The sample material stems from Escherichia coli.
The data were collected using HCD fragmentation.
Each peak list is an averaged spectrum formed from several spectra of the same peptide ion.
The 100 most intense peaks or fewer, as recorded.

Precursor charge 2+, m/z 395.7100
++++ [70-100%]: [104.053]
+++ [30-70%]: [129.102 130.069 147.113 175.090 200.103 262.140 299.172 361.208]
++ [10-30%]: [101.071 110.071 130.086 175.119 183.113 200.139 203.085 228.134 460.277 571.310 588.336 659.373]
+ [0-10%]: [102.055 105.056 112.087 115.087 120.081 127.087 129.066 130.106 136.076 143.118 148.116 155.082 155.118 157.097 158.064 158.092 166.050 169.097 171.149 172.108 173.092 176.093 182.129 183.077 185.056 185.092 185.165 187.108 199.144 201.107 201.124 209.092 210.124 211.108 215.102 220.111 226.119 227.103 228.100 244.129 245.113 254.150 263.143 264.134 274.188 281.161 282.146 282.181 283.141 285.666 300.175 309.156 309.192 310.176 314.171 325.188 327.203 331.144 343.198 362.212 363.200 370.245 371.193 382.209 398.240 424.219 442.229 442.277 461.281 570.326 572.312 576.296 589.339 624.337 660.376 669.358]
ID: MAQVVDK
Confidence in the match: 0.99
Modifications: none
Elemental formula: C33H59N9O11S
Calculated mass: 789.4055 Da
Intensity explained: 73%
Stretches of unproven order: none
Ion assignments: imm. Q at 101.071, imm. M at 104.053, imm. M iso1 at 105.056, y1-18 at 129.102, y1-17 at 130.086, y1-18 iso1 at 130.106, y1 at 147.113, y1 iso1 at 148.116, int. VV-28 at 171.149, int. AQ-28 at 172.108, a2 at 175.090, a2 iso1 at 176.093, int. VD-28 at 187.108, int. VV at 199.144, int. AQ at 200.103, int. QV-28 at 200.139, int. AQ iso1 at 201.107, b2 at 203.085, int. VD at 215.102, int. QV at 228.134, y2-18 at 244.129, y2-17 at 245.113, y2 at 262.140, y2 iso1 at 263.143, y5-18(2+) at 285.666, int. AQV at 299.172, int. AQV iso1 at 300.175, int. VVD at 314.171, int. QVV at 327.203, b3 at 331.144, y3-18 at 343.198, y3 at 361.208, y3 iso1 at 362.212, int. AQVV at 398.240, int. QVVD at 442.229, y4 at 460.277, y4 iso1 at 461.281, y5-18 at 570.326, y5-17 at 571.310, y5-17 iso1 at 572.312, y5 at 588.336, y5 iso1 at 589.339, y6 at 659.373, y6 iso1 at 660.376